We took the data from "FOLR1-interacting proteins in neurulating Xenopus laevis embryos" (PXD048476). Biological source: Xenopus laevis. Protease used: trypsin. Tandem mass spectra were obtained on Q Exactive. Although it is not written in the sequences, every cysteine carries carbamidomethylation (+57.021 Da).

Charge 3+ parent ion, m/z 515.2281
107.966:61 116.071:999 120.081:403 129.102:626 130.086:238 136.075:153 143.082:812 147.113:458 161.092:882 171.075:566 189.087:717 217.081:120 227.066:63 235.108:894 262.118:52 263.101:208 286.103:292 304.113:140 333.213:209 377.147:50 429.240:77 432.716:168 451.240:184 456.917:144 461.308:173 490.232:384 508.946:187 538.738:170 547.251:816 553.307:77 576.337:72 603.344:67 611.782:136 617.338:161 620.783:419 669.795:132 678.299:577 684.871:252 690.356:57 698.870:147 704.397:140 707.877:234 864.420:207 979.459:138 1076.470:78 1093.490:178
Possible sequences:
* STDFNN(deam)CQDKVSK: 98%
Modified residues: deamidation on N6 | Molecular formula: C62H98N18O26S | Calculated monoisotopic mass: 1542.6620 Da | Error: +0.3 ppm | Matched intensity: 72% | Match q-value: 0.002
Annotated peaks:
107.966 61 ?
116.071 999 ?
120.081 403 immonium F
129.102 626 y1-H2O
130.086 238 y1-NH3
136.075 153 ?
143.082 812 ?
147.113 458 y1
161.092 882 a2
171.075 566 b2-H2O
189.087 717 b2
217.081 120 int(TD)
227.066 63 ?
235.108 894 int(DF-CO)
262.118 52 int(FN)
263.101 208 int(DF)
286.103 292 b3-H2O
304.113 140 b3
333.213 209 y3
377.147 50 int(DFN)
429.240 77 ?
432.716 168 y7 2+
451.240 184 ?
456.917 144 ?
461.308 173 y4
490.232 384 y8 2+
508.946 187 ?
538.738 170 y9-NH3 2+
547.251 816 y9 2+
553.307 77 ?
576.337 72 y5
603.344 67 ?
611.782 136 y10-H2O 2+
617.338 161 ?
620.783 419 y10 2+
669.795 132 y11-NH3 2+
678.299 577 y11 2+
684.871 252 ?
690.356 57 ?
698.870 147 ?
704.397 140 y6
707.877 234 ?
864.420 207 y7
979.459 138 y8
1076.470 78 y9-NH3
1093.490 178 y9